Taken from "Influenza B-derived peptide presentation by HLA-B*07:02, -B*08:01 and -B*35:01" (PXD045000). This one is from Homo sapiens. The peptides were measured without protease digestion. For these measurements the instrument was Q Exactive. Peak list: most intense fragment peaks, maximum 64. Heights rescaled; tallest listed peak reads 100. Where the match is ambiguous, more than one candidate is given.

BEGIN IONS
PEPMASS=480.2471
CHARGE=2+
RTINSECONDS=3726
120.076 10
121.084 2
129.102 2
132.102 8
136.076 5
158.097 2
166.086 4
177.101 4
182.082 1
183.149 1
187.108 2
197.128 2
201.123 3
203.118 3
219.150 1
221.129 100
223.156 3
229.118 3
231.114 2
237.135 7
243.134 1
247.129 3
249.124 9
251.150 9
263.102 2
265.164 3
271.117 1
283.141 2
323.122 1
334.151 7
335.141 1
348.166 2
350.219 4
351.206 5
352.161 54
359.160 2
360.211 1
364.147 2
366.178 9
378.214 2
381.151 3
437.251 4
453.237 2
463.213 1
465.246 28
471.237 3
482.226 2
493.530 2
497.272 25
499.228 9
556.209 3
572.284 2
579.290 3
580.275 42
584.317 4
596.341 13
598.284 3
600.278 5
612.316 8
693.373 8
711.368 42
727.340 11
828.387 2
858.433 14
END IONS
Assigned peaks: 221.129 is a2 | 352.161 is int DVH | 711.368 is y6 | 465.246 is int DVHL | 497.272 is y4 | 858.433 is y7 | 596.341 is y5 | 499.228 is int FDVH | 251.150 is int HL | 249.124 is b2 | 366.178 is int HLD | 132.102 is y1 | 237.135 is int VH | 600.278 is b5 | 350.219 is int VHL | 223.156 is int HL-CO | 229.118 is y2-H2O | 471.237 is precursor-H2O^2 | 247.129 is y2 | 572.284 is a5 | 263.102 is int FD | 828.387 is b7 | 364.147 is b3 | 231.114 is b2-H2O | 360.211 is y3
Interpretation: TFDVHLDL
Chance of being right: 99%
Runners-up: none
Modified residues: none
Calculated monoisotopic mass: 958.4760 Da
Error: +3.8 ppm
Bond coverage: 7 of 7
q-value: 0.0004
Source protein: Serine palmitoyltransferase 1 (SPTLC1, O15269)
Protein positions: 141-148
Organism: Homo sapiens
Order not shown by the fragments: none